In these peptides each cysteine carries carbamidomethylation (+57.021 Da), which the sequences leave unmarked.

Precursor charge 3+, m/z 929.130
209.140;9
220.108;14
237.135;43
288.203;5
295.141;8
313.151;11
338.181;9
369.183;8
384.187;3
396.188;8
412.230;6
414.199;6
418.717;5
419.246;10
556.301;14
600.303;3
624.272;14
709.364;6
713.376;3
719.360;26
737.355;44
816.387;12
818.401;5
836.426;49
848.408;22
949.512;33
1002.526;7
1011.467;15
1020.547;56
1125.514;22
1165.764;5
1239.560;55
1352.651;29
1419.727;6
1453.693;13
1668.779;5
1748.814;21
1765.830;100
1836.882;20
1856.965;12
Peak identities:
209.14	a2
237.14	b2
288.20	y2
295.14	int(PSQ-18)
313.15	int(PSQ)
338.18	b3
369.18	b7^2
384.19	int(APSQ)
414.20	int(PSQT)
418.72	b8^2
419.25	y3
556.30	y4
624.27	b6
709.36	a7
719.36	y5
737.36	b7
836.43	b8
848.41	y6
949.51	b9
1002.53	b10-18
1011.47	y7
1020.55	b10
1125.51	y8
1239.56	y9
1352.65	y10
1453.69	y11
1668.78	y13
1748.81	y14-17
1765.83	y14
1836.88	y15
Shortlist:
1) VHTGDNIVIAPSQTLNNYEYHMLR, very strong
Chemical formula: C122H189N35O38S

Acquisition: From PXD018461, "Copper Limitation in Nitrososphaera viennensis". This sample is of Nitrososphaera viennensis EN76 origin. The sample: strain: EN76; material: cells; treatment: copper limitation (TETA chelator); time: 13 days; extract: TRIzol protein extract. enzyme=trypsin. The instrument used was Q Exactive Plus. The software merged each recognised isotope cluster into one peak at charge 1.